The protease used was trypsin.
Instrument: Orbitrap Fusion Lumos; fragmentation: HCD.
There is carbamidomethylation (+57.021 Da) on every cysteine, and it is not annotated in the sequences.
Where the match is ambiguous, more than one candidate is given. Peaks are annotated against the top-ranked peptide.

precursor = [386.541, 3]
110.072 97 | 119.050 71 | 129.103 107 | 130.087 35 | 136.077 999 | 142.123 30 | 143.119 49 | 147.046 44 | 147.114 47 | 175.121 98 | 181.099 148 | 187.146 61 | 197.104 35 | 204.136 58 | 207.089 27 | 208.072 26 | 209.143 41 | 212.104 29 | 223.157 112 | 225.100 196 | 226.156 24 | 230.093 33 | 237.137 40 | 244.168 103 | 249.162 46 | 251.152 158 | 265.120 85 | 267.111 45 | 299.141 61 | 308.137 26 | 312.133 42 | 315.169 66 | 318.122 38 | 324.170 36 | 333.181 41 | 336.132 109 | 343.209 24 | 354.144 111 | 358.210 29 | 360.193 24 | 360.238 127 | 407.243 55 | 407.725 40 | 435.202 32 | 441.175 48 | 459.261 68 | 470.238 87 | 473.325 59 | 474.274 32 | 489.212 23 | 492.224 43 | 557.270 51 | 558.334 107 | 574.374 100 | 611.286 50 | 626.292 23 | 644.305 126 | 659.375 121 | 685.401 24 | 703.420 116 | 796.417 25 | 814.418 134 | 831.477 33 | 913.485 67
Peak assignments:
y1 175.121
y3 360.238
y4 473.325
y5 574.374
y6 703.420
y7 831.477
y3-17 343.209
y6-18 685.401
y7-17^2 407.725
a2 299.141
immonium Y 136.077
Interpretation: YYQETLGKR
Estimated confidence: near certain
Modified residues: none | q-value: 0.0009